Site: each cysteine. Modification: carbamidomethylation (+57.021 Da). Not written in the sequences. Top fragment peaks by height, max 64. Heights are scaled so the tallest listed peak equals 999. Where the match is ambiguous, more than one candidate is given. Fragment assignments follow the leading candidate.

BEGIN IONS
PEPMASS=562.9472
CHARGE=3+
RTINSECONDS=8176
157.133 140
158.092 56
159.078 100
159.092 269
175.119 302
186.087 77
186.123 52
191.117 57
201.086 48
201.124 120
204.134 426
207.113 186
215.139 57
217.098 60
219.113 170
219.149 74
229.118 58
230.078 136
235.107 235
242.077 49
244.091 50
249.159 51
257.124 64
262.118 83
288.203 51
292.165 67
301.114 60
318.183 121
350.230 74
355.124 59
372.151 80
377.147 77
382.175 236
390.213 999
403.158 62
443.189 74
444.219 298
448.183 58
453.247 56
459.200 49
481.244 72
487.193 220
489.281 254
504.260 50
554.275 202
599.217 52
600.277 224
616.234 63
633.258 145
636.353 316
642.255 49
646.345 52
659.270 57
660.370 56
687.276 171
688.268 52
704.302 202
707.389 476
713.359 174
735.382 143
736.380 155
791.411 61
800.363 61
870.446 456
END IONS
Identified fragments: [(204.134, "y2 +GK"), (390.213, "y3 +W"), (489.281, "y4 +V"), (636.353, "y5 +F"), (707.389, "y6 +A"), (870.446, "y7 +Y"), (713.359, "y13^2+"), (262.118, "b2 +FN"), (377.147, "b3 +D"), (448.183, "b4 +A"), (633.258, "b6 +AN"), (704.302, "b7 +A"), (186.123, "y2-H2O"), (616.234, "b6-NH3"), (687.276, "b7-NH3"), (800.363, "b8-NH3"), (158.092, "AN-CO internal"), (186.087, "AN internal"), (191.117, "AF-CO internal"), (207.113, "YA-CO internal"), (219.113, "AF internal"), (230.078, "ND internal"), (235.107, "YA internal"), (257.124, "AAN internal"), (301.114, "NDA internal"), (318.183, "AFV internal"), (372.151, "NDAA internal"), (382.175, "YAF internal"), (481.244, "YAFV internal"), (504.260, "AFVW internal"), (159.092, "immonium W")]
Potential peptides:
  FNDAANALYAFVWGK (prob. 0.99)
Modifications: none; Theoretical neutral mass: 1685.8202 Da; Protein's organism: Ruegeria pomeroyi
Likely co-fragmented peptide: DAYHLILEAIDSGIYKPGDR [z=4] - y1 175.119, y4 444.219, b4 487.193, b5 600.277, y6 735.382

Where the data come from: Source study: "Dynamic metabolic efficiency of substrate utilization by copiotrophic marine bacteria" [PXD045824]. Species in the dataset: Alteromonas macleodii and Ruegeria pomeroyi DSS-3. Recorded for this sample: strain: DSS-3; material: cells; medium: acetate. Digest: trypsin. Which instrument? Orbitrap Fusion.